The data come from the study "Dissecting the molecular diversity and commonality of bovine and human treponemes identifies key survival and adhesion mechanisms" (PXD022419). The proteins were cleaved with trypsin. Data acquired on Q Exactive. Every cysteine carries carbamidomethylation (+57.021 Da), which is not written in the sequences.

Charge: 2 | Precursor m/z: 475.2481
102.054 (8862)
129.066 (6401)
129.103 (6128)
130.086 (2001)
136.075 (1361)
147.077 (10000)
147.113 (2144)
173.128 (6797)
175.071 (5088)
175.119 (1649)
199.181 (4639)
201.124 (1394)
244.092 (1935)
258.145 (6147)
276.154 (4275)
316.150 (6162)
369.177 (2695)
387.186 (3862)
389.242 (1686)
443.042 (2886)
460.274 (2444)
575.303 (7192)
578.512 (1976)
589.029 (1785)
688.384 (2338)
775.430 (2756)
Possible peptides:
* SSSIDAIEK, 99%
PTMs: none
Mass error: +5.5 ppm
Neutral mass: 948.482 Da
Residues the ladder does not order: none
Marked peaks:
102.054	immonium E
129.103	y1-H2O
130.086	y1-NH3
147.077	a2
147.113	y1
173.128	int SI-CO
175.071	b2
201.124	int SI
244.092	b3-H2O
258.145	y2-H2O
276.154	y2
316.150	int SID
387.186	int SIDA
389.242	y3
460.274	y4
575.303	y5
688.384	y6
775.430	y7